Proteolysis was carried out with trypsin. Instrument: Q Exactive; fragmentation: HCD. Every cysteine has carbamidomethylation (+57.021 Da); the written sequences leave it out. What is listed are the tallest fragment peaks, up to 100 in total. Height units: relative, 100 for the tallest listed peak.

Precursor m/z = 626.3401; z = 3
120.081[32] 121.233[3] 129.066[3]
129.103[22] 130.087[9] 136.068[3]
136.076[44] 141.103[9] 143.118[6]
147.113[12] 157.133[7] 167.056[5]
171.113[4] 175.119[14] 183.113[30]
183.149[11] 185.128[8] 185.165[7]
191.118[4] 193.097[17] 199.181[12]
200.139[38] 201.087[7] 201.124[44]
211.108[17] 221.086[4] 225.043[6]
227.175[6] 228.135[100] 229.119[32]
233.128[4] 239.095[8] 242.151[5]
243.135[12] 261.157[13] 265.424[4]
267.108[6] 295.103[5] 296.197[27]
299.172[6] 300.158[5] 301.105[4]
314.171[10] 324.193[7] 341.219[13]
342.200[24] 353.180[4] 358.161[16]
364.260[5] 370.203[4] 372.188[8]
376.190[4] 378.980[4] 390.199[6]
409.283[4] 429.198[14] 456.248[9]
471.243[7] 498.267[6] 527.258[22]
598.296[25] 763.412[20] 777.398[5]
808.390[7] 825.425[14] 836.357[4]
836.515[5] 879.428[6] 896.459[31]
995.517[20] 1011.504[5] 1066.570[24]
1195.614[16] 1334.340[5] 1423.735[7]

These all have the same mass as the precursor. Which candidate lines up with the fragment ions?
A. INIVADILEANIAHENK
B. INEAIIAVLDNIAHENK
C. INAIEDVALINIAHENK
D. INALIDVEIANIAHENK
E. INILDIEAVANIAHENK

E

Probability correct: 0.99
Matched peaks: y(1) (147.113) | y(2) (261.157) | y(3) (390.199) | y(4) (527.258) | y(5) (598.296) | y(7) (825.425) | y(8) (896.459) | y(9) (995.517) | y(9)^2 (498.267) | y(10) (1066.570) | y(11) (1195.614) | y(13) (1423.735) | b(2) (228.135) | b(3) (341.219) | y(1)-H2O (129.103) | y(1)-NH3 (130.087) | y(3)-H2O (372.188) | y(7)-NH3 (808.390) | y(8)-NH3 (879.428) | b(2)-NH3 (211.108) | b(3)-NH3 (324.193) | a(2) (200.139) | internal AV-CO (143.118) | internal IA-CO (157.133) | internal AV (171.113) | internal IA (185.128) | internal IL-CO (199.181) | internal EA (201.087) | internal LD-CO (201.124) | internal IL (227.175) | internal LD (229.119) | internal AVA (242.151) | internal IE (243.135) | internal HE (267.108) | internal ANI (299.172) | internal EAV (300.158) | internal IEA (314.171) | internal ILD (342.200) | internal DIE (358.161) | internal DIEA (429.198) | internal NILD (456.248) | internal LDIE (471.243)